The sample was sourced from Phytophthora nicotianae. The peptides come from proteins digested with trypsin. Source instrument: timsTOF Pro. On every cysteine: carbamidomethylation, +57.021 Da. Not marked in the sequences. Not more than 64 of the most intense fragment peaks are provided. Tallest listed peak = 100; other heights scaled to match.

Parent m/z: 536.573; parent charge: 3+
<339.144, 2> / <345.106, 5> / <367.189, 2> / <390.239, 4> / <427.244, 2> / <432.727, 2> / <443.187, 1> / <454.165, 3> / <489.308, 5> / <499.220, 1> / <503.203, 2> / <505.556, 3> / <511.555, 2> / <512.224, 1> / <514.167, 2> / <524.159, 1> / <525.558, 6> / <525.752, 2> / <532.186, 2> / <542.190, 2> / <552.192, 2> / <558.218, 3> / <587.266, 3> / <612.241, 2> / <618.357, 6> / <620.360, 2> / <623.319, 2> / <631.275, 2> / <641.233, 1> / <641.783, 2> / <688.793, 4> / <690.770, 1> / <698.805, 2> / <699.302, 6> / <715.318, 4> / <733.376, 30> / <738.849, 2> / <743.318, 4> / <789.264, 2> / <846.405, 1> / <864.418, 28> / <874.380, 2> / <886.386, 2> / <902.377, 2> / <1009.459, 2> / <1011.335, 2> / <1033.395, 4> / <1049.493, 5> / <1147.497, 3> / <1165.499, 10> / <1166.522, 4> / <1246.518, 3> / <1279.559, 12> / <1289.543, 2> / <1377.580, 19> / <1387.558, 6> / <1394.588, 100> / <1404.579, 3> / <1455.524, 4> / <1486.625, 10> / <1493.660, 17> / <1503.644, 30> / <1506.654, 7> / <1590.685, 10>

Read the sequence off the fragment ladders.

The precursor, m/z 536.573 with charge state 3+, has neutral mass 1606.697 Da.

We read the y series from the C-terminus, starting from water plus a proton (19.018):
y 390.239: +371.221 = an unread stretch
y 489.308: +99.069 = V
y 618.357: +129.049 = E
y 733.376: +115.019 = D
y 864.418: +131.042 = M
y 1279.559: +415.141 = an unread stretch
y 1394.588: +115.029 = D
y 1493.660: +99.072 = V
How far from the last y ion to MH+? 114.04 = N

b ions read from the N-terminal end; the starting point is a proton (1.007):
b 443.187: +442.180 = an unread stretch
b 558.218: +115.031 = D

b 443.187 plus y 1279.559 differs from the neutral mass plus two protons by 114.03 = N
b 558.218 plus y 864.418 differs from the neutral mass plus two protons by 186.08 = W

Partial sequence: NVDNDWMDEV[gap 371.221].

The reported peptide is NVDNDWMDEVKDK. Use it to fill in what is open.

371.221 = KDK (calculated 371.217)
The peptide's calculated mass is 1606.693 Da.

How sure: confident
Marked peaks: y3 at 390.24, y4 at 489.31, y5 at 618.36, y6 at 733.38, y6 2+ at 367.19, y7 at 864.42, y8 2+ at 525.75, y9 at 1165.50, y10 at 1279.56, y11 at 1394.59, y12 at 1493.66, b4 at 443.19, b5 at 558.22, y7-H2O at 846.41, y9-H2O at 1147.50, y10-H2O 2+ at 631.28, y11-NH3 at 1377.58, y11-H2O 2+ at 688.79, DND internal at 345.11